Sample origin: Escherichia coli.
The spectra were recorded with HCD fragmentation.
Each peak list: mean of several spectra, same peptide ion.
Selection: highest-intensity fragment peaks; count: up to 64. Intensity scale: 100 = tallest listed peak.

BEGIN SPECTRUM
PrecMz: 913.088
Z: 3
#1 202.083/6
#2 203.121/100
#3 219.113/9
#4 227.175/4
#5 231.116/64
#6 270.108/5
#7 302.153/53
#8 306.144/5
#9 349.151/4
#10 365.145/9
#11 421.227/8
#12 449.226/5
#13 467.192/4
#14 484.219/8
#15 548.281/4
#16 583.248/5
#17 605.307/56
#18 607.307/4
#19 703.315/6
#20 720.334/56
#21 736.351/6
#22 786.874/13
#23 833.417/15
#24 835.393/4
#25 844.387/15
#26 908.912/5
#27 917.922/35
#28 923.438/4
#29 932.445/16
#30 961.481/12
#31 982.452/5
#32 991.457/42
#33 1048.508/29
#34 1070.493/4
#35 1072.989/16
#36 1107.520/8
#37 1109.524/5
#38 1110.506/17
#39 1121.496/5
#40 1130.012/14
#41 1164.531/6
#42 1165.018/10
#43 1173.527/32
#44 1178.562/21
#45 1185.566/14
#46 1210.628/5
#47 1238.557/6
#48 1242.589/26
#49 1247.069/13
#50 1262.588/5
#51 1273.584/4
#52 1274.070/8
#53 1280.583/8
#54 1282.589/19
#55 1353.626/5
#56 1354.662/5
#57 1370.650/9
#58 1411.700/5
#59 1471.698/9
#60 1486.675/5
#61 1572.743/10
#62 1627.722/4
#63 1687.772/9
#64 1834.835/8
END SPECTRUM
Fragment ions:
ion	m/z
y11	1185.566
b2 +MV	231.116
b3 +A	302.153
b4 +F	449.226
b9	1107.520
y10-H2O	1110.506
b16-NH3++	908.912
b21-NH3++	1173.527
b23-NH3++	1273.584
a2	203.121
a4	421.227
int. AFS	306.144
int. FSN	349.151
int. SNY	365.145
b23-NH3++ isotope	1274.070
Peptide call: MVAFSNYFFDTTQGHSQINGC[Methyl]TVR
Chance of being right: 60%